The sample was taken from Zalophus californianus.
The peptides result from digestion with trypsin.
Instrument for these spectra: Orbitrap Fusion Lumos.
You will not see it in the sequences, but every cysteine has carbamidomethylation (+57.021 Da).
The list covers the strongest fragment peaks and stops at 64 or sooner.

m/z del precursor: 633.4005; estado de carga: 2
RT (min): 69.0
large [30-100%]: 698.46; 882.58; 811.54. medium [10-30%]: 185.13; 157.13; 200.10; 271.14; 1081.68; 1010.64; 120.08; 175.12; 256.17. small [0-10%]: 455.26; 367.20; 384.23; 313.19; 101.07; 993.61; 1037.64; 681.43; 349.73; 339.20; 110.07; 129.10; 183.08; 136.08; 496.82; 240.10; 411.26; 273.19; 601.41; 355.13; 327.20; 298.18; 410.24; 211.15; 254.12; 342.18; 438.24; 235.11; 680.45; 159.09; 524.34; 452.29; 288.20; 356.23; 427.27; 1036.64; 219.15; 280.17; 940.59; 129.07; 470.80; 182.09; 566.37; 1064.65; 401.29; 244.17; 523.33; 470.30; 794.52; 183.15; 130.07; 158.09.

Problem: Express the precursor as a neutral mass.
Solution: Applying (m/z − 1.00728) × 2 yields 1264.786 Da.

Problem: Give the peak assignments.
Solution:
| m/z | ion |
|---|---|
| 175.12 | y(1) +R |
| 288.20 | y(2) +L |
| 401.29 | y(3) +L |
| 601.41 | y(5) +SL |
| 698.46 | y(6) +P |
| 349.73 | y(6)++ |
| 811.54 | y(7) +L |
| 882.58 | y(8) +A |
| 1010.64 | y(9) +Q |
| 1081.68 | y(10) +A |
| 185.13 | b(2) +AL |
| 256.17 | b(3) +A |
| 384.23 | b(4) +Q |
| 455.26 | b(5) +A |
| 158.09 | y(1)-NH3 |
| 680.45 | y(6)-H2O |
| 681.43 | y(6)-NH3 |
| 794.52 | y(7)-NH3 |
| 993.61 | y(9)-NH3 |
| 496.82 | y(9)-H2O++ |
| 1064.65 | y(10)-NH3 |
| 367.20 | b(4)-NH3 |
| 438.24 | b(5)-NH3 |
| 157.13 | a(2) |
| 356.23 | a(4) |
| 427.27 | a(5) |
| 183.15 | internal LP-CO |
| 200.10 | internal AQ |
| 211.15 | internal LP |
| 271.14 | internal AQA |
| 280.17 | internal LPS-H2O |
| 298.18 | internal LPS |
| 313.19 | internal LAQ |
| 410.24 | internal QALP |
| 411.26 | internal LPSL |
| 101.07 | immonium Q |

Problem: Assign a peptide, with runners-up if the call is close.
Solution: ALAQALPSLLLR - almost certain